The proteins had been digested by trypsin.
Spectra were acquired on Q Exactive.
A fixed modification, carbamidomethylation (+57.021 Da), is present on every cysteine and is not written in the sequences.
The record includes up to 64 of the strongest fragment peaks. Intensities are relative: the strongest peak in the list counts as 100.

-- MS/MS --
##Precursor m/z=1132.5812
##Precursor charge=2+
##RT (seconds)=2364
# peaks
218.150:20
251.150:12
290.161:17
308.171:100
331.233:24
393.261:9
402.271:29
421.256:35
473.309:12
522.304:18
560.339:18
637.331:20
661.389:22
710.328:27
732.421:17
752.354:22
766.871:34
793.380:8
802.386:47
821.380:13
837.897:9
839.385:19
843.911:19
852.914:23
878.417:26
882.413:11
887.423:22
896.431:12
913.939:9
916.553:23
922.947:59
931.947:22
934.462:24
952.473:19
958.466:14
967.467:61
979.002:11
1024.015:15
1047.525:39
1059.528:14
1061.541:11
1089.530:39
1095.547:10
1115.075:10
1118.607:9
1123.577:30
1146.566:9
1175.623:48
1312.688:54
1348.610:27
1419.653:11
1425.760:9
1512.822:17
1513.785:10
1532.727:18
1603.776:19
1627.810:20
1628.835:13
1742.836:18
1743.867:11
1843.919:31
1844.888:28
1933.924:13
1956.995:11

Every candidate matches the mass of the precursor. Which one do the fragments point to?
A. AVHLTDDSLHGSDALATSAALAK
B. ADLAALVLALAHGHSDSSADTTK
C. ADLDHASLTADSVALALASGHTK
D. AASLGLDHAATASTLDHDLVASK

AVHLTDDSLHGSDALATSAALAK (A).

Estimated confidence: very strong, 99%
Ions assigned:
y2	218.150
y3	331.233
y4	402.271
y5	473.309
y6	560.339
y7	661.389
y8	732.421
y10	916.553
y12	1118.607
y13	1175.623
y14	1312.688
y15	1425.760
y17	1627.810
y18	1742.836
y19	1843.919
y20	1956.995
y20(2+)	979.002
y21(2+)	1047.525
b3	308.171
b4	421.256
b5	522.304
b6	637.331
b7	752.354
b8	839.385
b9	952.473
b10	1089.530
b11	1146.566
b13	1348.610
b14	1419.653
b14(2+)	710.328
b15	1532.727
b15(2+)	766.871
b16	1603.776
b16(2+)	802.386
b17(2+)	852.914
b18(2+)	896.431
b19(2+)	931.947
b20	1933.924
b20(2+)	967.467
b21(2+)	1024.015
b22(2+)	1059.528
y19-NH3(2+)	913.939
b3-H2O	290.161
b8-H2O	821.380
b9-H2O	934.462
b16-H2O(2+)	793.380
b17-H2O(2+)	843.911
b18-H2O(2+)	887.423
b19-H2O	1844.888
b19-H2O(2+)	922.947
b20-H2O(2+)	958.466
a4	393.261
a10	1061.541
precursor-H2O(2+)	1123.577
internal HL	251.150